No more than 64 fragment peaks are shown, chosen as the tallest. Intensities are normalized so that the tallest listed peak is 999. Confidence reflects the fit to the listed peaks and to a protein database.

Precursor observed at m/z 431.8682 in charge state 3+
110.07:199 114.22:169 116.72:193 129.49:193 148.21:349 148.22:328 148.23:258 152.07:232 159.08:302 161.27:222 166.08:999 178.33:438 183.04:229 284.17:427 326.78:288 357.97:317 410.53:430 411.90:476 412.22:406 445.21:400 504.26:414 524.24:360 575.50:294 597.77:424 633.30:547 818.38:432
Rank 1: VM[+15.9949]ASAGQEGYHK
Reliability: confident
Molecular formula: C54H84N16O19S | Monoisotopic mass: 1292.5819 Da | Backbone bonds with an ion: 7 of 11 | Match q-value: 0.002 | Neutral mass: 1292.583 Da
Assigned peaks:
m/z 633.30: y5
m/z 818.38: y7
m/z 410.53: parent-64(3+)
m/z 284.17: y2
m/z 597.77: y11(2+)
m/z 504.26: y4
m/z 445.21: y8(2+)
m/z 524.24: y10(2+)
m/z 110.07: immonium H

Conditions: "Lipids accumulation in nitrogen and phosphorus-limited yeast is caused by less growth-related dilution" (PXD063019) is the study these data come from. Species listed for the study: Yarrowia lipolytica and Rhodotorula toruloides. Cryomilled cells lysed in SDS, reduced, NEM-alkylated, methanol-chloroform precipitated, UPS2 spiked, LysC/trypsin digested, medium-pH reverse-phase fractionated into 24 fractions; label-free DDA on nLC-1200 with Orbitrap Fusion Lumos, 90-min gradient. Experimental condition: strain: IFO0880; material: cells; method: label-free data-dependent acquisition, Orbitrap Fusion Lumos. Digestion enzyme: trypsin. The method of fragmentation was HCD.